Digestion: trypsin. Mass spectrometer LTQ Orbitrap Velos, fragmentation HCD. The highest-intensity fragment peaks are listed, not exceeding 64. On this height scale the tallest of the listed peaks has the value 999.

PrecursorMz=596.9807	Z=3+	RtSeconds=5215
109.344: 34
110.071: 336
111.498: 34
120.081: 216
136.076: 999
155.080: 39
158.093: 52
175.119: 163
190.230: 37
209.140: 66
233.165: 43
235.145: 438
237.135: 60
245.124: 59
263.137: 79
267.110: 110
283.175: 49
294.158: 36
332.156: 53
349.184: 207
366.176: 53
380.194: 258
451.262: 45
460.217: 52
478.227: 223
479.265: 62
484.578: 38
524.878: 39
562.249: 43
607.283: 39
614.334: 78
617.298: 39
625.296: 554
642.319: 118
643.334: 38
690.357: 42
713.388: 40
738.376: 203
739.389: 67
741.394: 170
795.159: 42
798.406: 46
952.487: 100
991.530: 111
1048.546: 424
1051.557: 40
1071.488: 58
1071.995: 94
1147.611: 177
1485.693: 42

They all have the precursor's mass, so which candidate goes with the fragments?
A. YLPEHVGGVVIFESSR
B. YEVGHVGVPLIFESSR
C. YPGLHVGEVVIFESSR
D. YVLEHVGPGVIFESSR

Final answer: D, YVLEHVGPGVIFESSR. Matched b and y ion counts: 8 for A, 6 for B, 7 for C and 14 for D.

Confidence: 0.99
Fragment annotation:
110.071 → Imm-H
120.081 → Imm-F
136.076 → Imm-Y
155.080 → internal GP
158.093 → y1-NH3
175.119 → y1
209.140 → internal HV-CO
235.145 → a2
237.135 → internal HV
245.124 → b2-H2O
263.137 → b2
267.110 → internal EH
294.158 → internal HVG
332.156 → y3-NH3
349.184 → y3
366.176 → internal EHV
380.194 → internal LEH
460.217 → y4-H2O
478.227 → y4
479.265 → internal VLEH
607.283 → y5-H2O
614.334 → a5
625.296 → y5
642.319 → b5
738.376 → y6
741.394 → b6
798.406 → b7
952.487 → b9
991.530 → y9
1048.546 → y10
1051.557 → b10
1147.611 → y11